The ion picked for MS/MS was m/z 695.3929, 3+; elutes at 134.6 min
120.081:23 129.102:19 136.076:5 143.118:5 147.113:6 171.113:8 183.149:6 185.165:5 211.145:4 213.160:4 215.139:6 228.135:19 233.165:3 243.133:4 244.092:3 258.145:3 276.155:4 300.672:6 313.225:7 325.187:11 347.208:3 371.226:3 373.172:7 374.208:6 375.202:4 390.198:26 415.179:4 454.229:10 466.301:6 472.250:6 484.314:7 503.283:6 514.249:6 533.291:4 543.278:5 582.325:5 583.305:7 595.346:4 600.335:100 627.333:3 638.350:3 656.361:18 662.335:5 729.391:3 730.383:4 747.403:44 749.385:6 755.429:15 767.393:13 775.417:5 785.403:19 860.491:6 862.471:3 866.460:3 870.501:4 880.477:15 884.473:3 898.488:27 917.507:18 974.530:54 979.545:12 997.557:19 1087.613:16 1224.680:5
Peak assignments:
600.335: y5
974.530: y9
747.403: y6
898.488: b8
390.198: y3
120.081: imm F
228.135: int(IN)
129.102: y1-H2O
997.557: b9
785.403: b7
917.507: y8
1087.613: y10
880.477: b8-H2O
767.393: b7-H2O
979.545: b9-H2O
325.187: int(PIN)
454.229: int(PINE)
171.113: int(LG)
583.305: y5-NH3
373.172: y3-NH3
484.314: b4
147.113: y1
860.491: y7
300.672: y5 2+
215.139: a2
466.301: b4-H2O
374.208: y6 2+
503.283: y4
183.149: int(PI-CO)
1224.680: b12
582.325: y5-H2O
185.165: int(LV-CO)
143.118: int(LG-CO)
211.145: int(PI)
415.179: int(IEGD)
375.202: int(GGLF)
730.383: y6-NH3
213.160: int(LV)
276.155: y2
243.133: b2
595.346: b5-H2O
371.226: b3
244.092: int(NE)
258.145: y2-H2O
729.391: y6-H2O
Proposed peptide: EIKIEGDLVLGGLFPINEK, 99%
Modifications: none
Chemical formula: C96H158N22O29
Monoisotopic mass: 2083.1565 Da
Error: +0.2 ppm
Explained intensity: 85%
Cleavages seen: 15 of 18
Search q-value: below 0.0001
Protein: Metabotropic glutamate receptor 3 (Grm3, Q9QYS2)
Precursor neutral mass: 2083.157 Da

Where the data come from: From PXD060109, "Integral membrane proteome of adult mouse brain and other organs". Sample species: Mus musculus. The sample: genotype: wild type; material: forebrain; extract: integral membrane fraction (carbonate-extracted); time: adult. Peptides were produced with trypsin as the protease.